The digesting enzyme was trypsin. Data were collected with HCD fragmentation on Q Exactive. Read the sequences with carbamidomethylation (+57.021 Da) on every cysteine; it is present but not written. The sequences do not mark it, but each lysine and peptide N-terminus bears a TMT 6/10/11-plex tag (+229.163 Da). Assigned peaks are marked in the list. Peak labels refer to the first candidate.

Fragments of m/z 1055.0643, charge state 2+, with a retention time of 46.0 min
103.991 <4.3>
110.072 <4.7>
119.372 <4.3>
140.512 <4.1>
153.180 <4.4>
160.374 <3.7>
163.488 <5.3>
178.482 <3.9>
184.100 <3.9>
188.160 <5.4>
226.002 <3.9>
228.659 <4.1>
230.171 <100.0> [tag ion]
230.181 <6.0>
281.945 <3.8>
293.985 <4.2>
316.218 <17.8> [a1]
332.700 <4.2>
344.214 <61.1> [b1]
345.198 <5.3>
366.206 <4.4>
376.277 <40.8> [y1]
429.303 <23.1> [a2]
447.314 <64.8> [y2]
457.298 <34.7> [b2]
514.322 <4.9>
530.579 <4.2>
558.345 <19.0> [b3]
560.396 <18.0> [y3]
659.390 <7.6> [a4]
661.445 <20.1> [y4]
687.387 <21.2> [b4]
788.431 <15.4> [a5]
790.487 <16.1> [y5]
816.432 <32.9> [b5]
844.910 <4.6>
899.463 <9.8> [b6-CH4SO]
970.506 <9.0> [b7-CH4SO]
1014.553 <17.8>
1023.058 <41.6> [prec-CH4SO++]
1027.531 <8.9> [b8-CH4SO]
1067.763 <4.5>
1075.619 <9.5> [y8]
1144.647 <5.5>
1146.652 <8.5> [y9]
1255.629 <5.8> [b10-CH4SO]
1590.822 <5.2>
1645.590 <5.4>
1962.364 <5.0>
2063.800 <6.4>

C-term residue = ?
The residue is lysine (K).

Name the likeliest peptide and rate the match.
NLTEEM(ox)AGLDETIAK, probability 0.99